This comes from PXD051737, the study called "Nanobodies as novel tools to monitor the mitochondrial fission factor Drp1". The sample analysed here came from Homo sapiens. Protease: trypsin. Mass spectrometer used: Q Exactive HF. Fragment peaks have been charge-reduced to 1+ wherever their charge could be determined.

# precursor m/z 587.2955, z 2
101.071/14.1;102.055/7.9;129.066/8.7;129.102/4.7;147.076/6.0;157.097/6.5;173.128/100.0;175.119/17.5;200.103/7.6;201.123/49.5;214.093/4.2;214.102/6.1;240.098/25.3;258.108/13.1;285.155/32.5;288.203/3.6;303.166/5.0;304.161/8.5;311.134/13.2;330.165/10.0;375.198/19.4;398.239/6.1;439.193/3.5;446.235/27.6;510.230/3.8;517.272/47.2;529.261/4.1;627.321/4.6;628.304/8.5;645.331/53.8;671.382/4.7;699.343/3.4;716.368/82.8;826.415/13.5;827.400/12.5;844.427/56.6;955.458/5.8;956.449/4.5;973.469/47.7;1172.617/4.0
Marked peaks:
- 175.119: y1
- 304.161: y2
- 375.198: y3
- 446.235: y4
- 517.272: y5
- 645.331: y6
- 716.368: y7
- 844.427: y8
- 973.469: y9
- 201.123: b2
- 330.165: b3
- 529.261: b5
- 627.321: y6-H2O
- 628.304: y6-NH3
- 699.343: y7-NH3
- 826.415: y8-H2O
- 827.400: y8-NH3
- 955.458: y9-H2O
- 956.449: y9-NH3
- 173.128: a2
- 200.103: int QA
- 240.098: int EQ-H2O
- 258.108: int EQ
- 101.071: Q immonium
- 102.055: E immonium
Possible peptides:
  SLEQAQAAAER (confidence 99%)
Monoisotopic mass: 1172.5786 Da | Precursor error: -1.8 ppm | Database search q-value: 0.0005 | Source protein: Multifunctional protein CAD (CAD, P27708) | Location: 537-547 | Neutral mass: 1172.576 Da | Specificity: one end was not made by the enzyme | Stretches of unproven order: S1-L2